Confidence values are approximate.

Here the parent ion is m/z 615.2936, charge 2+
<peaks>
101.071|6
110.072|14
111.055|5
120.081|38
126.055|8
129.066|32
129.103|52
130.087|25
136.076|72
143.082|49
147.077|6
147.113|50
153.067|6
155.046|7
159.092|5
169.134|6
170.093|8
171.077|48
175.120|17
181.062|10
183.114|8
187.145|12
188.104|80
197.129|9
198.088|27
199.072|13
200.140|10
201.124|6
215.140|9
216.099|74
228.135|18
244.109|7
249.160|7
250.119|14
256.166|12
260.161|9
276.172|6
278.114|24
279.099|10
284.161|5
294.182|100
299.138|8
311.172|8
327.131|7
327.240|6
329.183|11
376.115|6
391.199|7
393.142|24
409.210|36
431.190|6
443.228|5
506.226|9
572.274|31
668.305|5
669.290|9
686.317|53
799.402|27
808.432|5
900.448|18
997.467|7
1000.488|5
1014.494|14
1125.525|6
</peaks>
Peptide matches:
1) NTNTLNYDFK [99%]
PTMs: none
Calculated mass: 1228.5724 Da
Matched intensity: 74%
Bond coverage: 8 of 9
Precursor neutral mass: 1228.573 Da
Residues whose order the peaks leave open: N1-T2
What each peak is:
147.113	y1
294.182	y2
409.210	y3
572.274	y4
686.317	y5
799.402	y6
900.448	y7
1014.494	y8
216.099	b2
431.190	b4
129.103	y1-H2O
130.087	y1-NH3
276.172	y2-H2O
391.199	y3-H2O
668.305	y5-H2O
669.290	y5-NH3
997.467	y8-NH3
198.088	b2-H2O
199.072	b2-NH3
188.104	a2
187.145	int TL-CO
197.129	int TL-H2O
200.140	int LN-CO
215.140	int TL
228.135	int LN
250.119	int NY-CO
278.114	int NY
279.099	int YD
311.172	int NTL-H2O
329.183	int NTL
393.142	int NYD
443.228	int NTLN
506.226	int LNYD
120.081	imm. F
136.076	imm. Y

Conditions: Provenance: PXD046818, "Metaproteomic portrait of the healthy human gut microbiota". Sample conditions: organism: human gut metagenome; material: feces; clinical group: healthy. enzyme=trypsin. The fragmentation method was HCD, and the measurements were made on orbitrap.